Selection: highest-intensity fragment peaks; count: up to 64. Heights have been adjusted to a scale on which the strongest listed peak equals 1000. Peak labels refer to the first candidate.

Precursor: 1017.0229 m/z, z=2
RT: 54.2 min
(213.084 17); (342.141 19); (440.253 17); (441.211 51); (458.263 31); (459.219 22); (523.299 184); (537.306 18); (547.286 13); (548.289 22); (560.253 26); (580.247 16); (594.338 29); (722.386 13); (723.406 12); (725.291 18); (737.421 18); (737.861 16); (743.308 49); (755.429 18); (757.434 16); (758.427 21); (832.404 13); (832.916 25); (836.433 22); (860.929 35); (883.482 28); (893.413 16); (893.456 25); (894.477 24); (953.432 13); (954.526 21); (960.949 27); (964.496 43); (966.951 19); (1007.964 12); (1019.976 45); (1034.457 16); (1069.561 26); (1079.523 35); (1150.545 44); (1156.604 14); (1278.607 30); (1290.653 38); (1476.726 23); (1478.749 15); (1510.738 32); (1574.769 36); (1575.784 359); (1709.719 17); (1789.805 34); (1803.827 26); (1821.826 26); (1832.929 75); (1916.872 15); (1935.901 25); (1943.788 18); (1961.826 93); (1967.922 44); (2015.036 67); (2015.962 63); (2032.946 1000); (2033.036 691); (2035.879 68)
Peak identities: 523.299 y5 | 594.338 y6 +A | 722.386 y8 +GA | 836.433 y10 +GG | 893.456 y11 +G | 964.496 y12 +A | 1079.523 y13 +D | 1150.545 y14 +A | 1278.607 y15 +Q | 1478.749 y17 +SL | 1575.784 y18 +P | 1832.929 y21 +IGS | 458.263 b5 | 755.429 b8 +PSL | 883.482 b9 +Q | 954.526 b10 +A | 1069.561 b11 +D | 1510.738 b18 | 440.253 b5-18 | 537.306 b6-18 | 737.421 b8-18 | 2033.036 precursor
Putative peptide: SIIGSPSLQADAGGGGAAPGPPR, very high, 99%
Elemental formula: C86H141N27O30
Theoretical neutral mass: 2032.0338 Da
Matched intensity: 45%
Backbone bonds with an ion: 12 of 22
Protein's organism: Homo sapiens
Observed mass: 2032.031 Da
Residues the ladder does not order: S1-I2, I3-S5, S7-L8, G16-A17, P19-R23

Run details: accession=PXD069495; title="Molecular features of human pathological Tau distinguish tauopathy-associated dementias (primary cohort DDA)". The origin of the sample is Homo sapiens. Conditions of this sample: material: cerebral cortex; clinical group: chronic traumatic encephalopathy; extract: sarkosyl-insoluble fraction. Digestion protease: trypsin. The instrument in this experiment was timsTOF Pro.